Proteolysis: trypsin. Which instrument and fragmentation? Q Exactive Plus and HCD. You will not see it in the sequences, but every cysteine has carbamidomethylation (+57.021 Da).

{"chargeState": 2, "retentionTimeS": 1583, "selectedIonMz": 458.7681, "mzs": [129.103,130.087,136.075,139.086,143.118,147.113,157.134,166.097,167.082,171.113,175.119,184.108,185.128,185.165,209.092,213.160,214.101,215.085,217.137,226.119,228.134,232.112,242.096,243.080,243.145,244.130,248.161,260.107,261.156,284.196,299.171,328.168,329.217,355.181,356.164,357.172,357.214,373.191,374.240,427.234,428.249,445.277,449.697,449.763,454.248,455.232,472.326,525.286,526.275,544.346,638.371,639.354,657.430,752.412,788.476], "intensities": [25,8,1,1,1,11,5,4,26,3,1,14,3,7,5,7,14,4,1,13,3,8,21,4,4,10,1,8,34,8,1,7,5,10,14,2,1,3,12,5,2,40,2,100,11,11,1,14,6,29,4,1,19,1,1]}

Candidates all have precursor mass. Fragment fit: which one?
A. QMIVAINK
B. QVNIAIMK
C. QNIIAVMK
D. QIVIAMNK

A

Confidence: near certain, 99%
Identified fragments: {"129.103": "y1-H2O", "130.087": "y1-NH3", "143.118": "internal VA-CO", "147.113": "y1", "157.134": "internal AI-CO", "171.113": "internal VA", "185.128": "internal AI", "185.165": "internal IV-CO", "213.160": "internal IV", "228.134": "internal IN", "232.112": "a2", "242.096": "b2-H2O", "243.080": "b2-NH3", "243.145": "y2-H2O", "244.130": "y2-NH3", "260.107": "b2", "261.156": "y2", "284.196": "internal IVA", "299.171": "internal AIN", "329.217": "y6^2", "355.181": "b3-H2O", "356.164": "b3-NH3", "357.214": "y3-NH3", "373.191": "b3", "374.240": "y3", "428.249": "y4-NH3", "445.277": "y4", "449.763": "precursor-H2O^2", "454.248": "b4-H2O", "455.232": "b4-NH3", "525.286": "b5-H2O", "526.275": "b5-NH3", "544.346": "y5", "638.371": "b6-H2O", "639.354": "b6-NH3", "657.430": "y6", "752.412": "b7-H2O", "788.476": "y7"}